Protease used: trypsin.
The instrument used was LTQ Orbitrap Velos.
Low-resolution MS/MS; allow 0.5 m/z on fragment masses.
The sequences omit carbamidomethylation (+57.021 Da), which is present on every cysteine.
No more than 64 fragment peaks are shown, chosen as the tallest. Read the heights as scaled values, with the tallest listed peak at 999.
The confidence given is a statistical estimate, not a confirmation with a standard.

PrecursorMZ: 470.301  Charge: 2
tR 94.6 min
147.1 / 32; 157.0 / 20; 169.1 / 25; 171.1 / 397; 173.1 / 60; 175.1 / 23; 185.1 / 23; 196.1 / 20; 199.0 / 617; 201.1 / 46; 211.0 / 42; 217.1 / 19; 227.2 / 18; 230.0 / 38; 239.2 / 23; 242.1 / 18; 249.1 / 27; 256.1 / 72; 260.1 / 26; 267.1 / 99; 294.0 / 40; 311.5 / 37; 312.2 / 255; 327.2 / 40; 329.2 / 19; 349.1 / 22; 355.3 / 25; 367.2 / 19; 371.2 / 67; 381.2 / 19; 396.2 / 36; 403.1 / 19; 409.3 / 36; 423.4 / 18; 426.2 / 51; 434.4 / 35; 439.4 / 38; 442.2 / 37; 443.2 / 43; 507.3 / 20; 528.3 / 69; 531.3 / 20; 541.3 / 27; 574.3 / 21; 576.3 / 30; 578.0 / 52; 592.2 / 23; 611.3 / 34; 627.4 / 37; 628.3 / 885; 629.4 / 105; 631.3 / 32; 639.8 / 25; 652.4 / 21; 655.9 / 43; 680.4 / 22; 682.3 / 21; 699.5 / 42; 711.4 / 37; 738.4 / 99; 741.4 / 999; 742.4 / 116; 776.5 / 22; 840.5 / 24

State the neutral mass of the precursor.
Multiplying (m/z − 1.00728) by 2 gives a neutral mass of 938.587 Da.

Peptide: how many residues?
The peptide has 9 residues.

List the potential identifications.
VVLPAELAK
Estimated probability: 98%
Not ruled out: none

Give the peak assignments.
147.1  y1
531.3  y5
628.3  y6
741.4  y7
840.5  y8
199.0  b2
312.2  b3
409.3  b4
201.1  y2-NH3
442.2  y4-H2O
443.2  y4-NH3
611.3  y6-NH3
171.1  a2
629.4  y6 M+1
742.4  y7 M+1

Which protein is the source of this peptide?
Histone H2B (CGC20_37465, A0A3S7WUK6), residues 88 to 96.